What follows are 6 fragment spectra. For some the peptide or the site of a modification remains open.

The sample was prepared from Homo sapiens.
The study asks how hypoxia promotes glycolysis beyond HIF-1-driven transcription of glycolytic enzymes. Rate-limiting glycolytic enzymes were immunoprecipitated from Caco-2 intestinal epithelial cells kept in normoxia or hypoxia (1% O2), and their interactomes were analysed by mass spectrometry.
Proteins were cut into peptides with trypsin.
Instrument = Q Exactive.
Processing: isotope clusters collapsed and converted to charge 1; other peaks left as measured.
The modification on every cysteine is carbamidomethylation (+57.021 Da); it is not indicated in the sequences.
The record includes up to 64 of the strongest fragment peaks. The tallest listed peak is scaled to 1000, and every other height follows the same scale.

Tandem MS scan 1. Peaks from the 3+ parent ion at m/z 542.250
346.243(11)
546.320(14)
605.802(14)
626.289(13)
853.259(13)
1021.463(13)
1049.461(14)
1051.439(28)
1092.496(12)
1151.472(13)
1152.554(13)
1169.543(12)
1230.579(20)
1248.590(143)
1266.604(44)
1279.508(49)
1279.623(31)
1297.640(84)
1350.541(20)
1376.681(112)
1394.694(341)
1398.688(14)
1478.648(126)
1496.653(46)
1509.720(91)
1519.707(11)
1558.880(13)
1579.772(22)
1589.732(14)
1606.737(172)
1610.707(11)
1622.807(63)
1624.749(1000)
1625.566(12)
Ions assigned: none
Rank 1: unidentified

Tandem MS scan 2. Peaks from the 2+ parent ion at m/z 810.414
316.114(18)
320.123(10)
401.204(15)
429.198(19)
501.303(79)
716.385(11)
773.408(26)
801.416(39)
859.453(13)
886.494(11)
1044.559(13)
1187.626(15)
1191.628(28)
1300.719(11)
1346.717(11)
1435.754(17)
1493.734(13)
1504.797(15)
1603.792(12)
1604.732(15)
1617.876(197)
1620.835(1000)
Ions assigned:
| m/z | ion |
|---|---|
| 316.114 | b3+ |
| 401.204 | a4+ |
| 429.198 | b4+ |
| 716.385 | y6+ |
| 773.408 | y7+ |
| 886.494 | y8+ |
| 1044.559 | y10+ |
| 1191.628 | y11+ |
Rank 1: GEEIFGTIGMRPNAK 90%

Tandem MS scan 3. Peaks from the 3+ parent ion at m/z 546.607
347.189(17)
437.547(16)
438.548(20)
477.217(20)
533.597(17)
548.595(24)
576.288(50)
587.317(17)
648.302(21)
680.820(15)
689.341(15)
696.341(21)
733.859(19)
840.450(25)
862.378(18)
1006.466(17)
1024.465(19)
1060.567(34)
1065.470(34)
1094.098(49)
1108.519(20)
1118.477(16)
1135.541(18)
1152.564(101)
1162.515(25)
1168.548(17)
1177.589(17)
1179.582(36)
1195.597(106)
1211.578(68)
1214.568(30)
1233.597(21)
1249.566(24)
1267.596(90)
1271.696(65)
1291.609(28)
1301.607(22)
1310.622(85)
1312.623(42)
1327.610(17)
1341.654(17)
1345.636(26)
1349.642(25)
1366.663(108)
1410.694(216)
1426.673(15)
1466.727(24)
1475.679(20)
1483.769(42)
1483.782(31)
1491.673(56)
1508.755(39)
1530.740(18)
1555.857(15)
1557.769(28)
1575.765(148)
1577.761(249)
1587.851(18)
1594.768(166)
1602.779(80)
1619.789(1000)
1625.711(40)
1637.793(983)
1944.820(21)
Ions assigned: none
Rank 1: no reliable match

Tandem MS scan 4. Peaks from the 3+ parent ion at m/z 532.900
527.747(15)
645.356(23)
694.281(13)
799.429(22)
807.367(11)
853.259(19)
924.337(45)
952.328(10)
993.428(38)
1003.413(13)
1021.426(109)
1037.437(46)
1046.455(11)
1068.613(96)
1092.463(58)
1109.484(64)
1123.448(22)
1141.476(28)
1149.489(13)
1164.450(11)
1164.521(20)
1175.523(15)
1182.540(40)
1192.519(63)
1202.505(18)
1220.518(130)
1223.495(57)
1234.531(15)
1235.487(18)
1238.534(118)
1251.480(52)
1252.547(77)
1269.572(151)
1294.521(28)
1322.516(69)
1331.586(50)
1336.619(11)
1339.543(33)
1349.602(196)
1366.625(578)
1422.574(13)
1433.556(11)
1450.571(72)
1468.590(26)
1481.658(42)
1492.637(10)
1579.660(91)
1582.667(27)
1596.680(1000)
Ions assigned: none
Rank 1: not identified

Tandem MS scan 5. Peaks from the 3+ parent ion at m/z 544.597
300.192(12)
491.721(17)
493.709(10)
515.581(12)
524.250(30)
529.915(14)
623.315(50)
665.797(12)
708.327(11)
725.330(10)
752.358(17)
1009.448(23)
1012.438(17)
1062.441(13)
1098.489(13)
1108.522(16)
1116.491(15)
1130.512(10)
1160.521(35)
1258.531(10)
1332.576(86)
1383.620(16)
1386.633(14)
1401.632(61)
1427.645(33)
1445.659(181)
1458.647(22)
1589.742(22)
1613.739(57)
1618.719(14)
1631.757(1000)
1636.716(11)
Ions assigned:
| m/z | ion |
|---|---|
| 300.192 | b3+ |
| 515.581 | y14+++ |
| 524.250 | y4+ |
| 623.315 | y5+ |
| 752.358 | y6+ |
| 1009.448 | b10+ |
| 1108.522 | b11+ |
| 1258.531 | y11-NH3+ |
| 1332.576 | y12+ |
| 1427.645 | y13-H2O+ |
| 1445.659 | y13+ |
| 1631.757 | parent+ |
Rank 1: SVLGDVGITEVFSDR with a potassium ion in place of a proton (+37.956 Da); the site is not settled 40%

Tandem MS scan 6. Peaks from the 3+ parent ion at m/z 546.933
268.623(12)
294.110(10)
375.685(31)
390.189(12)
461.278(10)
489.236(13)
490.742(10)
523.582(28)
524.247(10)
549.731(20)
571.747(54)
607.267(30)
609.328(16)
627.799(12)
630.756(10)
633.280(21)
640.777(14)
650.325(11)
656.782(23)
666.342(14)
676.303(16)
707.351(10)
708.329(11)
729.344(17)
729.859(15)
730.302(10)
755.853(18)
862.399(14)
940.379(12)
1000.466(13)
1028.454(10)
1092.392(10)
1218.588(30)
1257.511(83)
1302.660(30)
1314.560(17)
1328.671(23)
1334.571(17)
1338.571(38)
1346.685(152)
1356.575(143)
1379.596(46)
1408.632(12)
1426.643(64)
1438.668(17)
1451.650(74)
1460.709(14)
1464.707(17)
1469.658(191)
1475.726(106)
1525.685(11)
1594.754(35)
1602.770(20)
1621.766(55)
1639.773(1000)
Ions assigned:
| m/z | ion |
|---|---|
| 549.731 | b9-NH3++ |
| 609.328 | y10++ |
| 729.859 | y12-NH3++ |
| 1000.466 | a8+ |
| 1028.454 | b8+ |
| 1328.671 | y11-H2O+ |
| 1346.685 | y11+ |
| 1379.596 | b11+ |
| 1475.726 | y12+ |
Rank 1: YEEIVKEVSTYIK with a calcium ion in place of two protons (+37.947 Da) (unlocalised) 40%